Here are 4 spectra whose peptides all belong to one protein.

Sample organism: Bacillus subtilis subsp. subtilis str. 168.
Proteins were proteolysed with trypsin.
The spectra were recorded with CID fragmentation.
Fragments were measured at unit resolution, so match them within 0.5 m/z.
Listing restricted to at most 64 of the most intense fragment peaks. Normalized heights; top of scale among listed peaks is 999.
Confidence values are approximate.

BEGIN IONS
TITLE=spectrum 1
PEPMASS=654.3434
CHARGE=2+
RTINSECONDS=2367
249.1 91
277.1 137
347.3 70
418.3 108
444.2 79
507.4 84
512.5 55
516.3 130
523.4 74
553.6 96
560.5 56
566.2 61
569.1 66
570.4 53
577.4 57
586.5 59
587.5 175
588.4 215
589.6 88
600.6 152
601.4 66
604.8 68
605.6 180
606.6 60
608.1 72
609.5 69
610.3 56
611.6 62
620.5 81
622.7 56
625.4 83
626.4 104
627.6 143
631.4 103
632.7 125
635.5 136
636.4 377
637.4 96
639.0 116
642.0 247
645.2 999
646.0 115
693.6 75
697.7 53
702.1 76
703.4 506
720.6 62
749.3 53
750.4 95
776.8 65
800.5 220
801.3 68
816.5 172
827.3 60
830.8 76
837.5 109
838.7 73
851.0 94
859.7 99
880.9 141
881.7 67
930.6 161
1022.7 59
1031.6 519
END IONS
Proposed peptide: FETNIDGLASIK
Assignment confidence: 99%
Peak assignments: {"precursor-H2O++": 645.2, "y10": 1031.6, "y7": 703.4, "y6": 588.4, "y8": 816.5, "y9": 930.6, "b2": 277.1, "y10++": 516.3, "y4": 418.3, "a2": 249.1, "y3": 347.3, "a5": 577.4, "y6-H2O": 570.4}

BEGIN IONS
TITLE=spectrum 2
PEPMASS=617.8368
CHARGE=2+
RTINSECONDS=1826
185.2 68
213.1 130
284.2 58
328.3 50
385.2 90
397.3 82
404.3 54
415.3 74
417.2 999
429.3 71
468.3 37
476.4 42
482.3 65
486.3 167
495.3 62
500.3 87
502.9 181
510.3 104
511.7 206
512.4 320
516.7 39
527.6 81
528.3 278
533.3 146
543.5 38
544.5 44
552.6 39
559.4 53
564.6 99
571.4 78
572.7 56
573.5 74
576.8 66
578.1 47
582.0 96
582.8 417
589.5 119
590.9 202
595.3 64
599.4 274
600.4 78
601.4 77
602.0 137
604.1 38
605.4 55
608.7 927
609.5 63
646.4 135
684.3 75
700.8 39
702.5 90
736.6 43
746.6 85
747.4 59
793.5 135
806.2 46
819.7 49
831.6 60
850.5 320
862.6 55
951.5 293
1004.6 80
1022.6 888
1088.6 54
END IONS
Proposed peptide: VIATGFIEQEK
Assignment confidence: 99%
Peak assignments: {"precursor-H2O++": 608.7, "y9": 1022.6, "y7": 850.5, "y8": 951.5, "y9-H2O++": 502.9, "y4": 533.3, "y5": 646.4, "y6": 793.5, "b2": 213.1, "b6": 589.5, "b7": 702.5, "b4": 385.2, "y6++": 397.3, "y9-H2O": 1004.6, "b6-H2O": 571.4, "a2": 185.2, "b8": 831.6, "b3": 284.2, "y3": 404.3, "b10": 1088.6, "y8++": 476.4}

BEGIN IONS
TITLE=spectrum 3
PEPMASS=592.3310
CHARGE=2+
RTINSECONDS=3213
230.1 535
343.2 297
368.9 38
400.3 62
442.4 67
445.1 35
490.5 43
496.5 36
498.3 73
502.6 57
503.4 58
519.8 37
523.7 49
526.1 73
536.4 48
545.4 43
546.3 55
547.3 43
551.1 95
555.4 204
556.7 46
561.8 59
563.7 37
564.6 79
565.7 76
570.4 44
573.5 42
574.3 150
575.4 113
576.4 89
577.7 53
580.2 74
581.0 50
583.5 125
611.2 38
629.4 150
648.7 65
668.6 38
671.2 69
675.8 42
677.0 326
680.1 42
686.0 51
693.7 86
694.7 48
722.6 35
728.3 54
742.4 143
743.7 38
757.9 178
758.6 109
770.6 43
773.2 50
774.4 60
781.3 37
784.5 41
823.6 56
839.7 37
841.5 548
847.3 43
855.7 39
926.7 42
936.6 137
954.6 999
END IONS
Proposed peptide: EAVDTLIVIPN
Assignment confidence: 99%
Peak assignments: {"b9": 954.6, "b8": 841.5, "y2": 230.1, "y3": 343.2, "y5": 555.4, "b6": 629.4, "b7": 742.4, "b9-H2O": 936.6, "precursor-H2O++": 583.5, "b5-H2O": 498.3, "y4": 442.4}

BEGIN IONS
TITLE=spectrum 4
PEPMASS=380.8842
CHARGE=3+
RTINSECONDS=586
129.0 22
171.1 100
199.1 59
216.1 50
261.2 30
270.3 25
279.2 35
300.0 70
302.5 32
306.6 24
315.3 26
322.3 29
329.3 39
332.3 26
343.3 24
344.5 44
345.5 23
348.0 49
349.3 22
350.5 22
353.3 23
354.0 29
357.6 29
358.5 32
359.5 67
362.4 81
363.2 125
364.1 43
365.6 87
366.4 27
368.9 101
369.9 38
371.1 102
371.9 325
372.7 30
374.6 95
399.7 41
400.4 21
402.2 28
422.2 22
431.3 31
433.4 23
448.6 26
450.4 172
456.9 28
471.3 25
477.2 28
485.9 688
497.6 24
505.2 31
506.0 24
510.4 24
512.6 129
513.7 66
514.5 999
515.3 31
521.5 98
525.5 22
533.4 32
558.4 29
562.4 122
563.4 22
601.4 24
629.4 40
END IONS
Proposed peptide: LGAGANPEVGKK
Assignment confidence: 99%
Peak assignments: {"y11++": 514.5, "y10++": 485.9, "y9++": 450.4, "b2": 171.1, "y4": 431.3, "y3": 332.3}

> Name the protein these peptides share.
Cell division protein FtsZ (ftsZ, P17865).

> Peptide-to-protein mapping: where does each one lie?
FETNIDGLASIK (4-15), LGAGANPEVGKK (69-80), EAVDTLIVIPN (156-166), VIATGFIEQEK (310-320).

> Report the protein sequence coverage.
Covered: 46 of 382 residues = 12%.